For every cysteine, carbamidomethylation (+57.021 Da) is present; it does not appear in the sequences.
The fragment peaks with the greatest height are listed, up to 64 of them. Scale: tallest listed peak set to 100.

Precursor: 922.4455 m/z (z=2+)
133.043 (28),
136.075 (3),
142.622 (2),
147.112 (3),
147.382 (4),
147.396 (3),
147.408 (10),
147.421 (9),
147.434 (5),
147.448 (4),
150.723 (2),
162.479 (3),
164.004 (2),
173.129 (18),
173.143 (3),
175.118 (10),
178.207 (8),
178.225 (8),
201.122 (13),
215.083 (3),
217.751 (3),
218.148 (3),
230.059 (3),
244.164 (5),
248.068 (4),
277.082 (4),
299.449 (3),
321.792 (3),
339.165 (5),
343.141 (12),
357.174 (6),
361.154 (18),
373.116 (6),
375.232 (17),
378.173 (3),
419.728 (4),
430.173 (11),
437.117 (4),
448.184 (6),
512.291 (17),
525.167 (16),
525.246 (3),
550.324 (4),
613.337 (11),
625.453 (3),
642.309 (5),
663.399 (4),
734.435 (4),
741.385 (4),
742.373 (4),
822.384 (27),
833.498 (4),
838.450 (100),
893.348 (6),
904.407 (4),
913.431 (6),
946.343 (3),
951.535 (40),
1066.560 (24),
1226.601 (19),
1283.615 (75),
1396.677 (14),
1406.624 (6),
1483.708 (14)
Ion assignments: 175.12 y1+ +R; 375.23 y3+ +SL; 512.29 y4+ +H; 613.34 y5+ +T; 741.39 y6+ +Q; 838.45 y7+ +P; 951.54 y8+ +L; 1066.56 y9+ +D; 1226.60 y10+ +C; 1283.62 y11+ +G; 642.31 y11++; 1396.68 y12+ +L; 1483.71 y13+ +S; 742.37 y13++; 822.38 y14++ +C; 201.12 b2+ +SI; 361.15 b3+ +C; 448.18 b4+ +S; 893.35 b8+; 343.14 b3-H2O+; 430.17 b4-H2O+; 173.13 a2+; 913.43 parent-H2O++; 230.06 internal-CS-H2O; 248.07 internal-CS; 133.04 imm(C(cam))
Proposed peptide: SICSLGCDLPQTHSLR
Estimated confidence: 0.99
Other contenders: -
PTMs: only the fixed ones; Explained intensity: 74%; Order not fixed by the main ion series: S1-I2, S14-L15

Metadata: Recorded for this sample: run type: standard; material: synthetic tryptic peptide pool. Instrument: Orbitrap Fusion ETD (fragmentation by HCD). Origin: chemical peptide synthesis.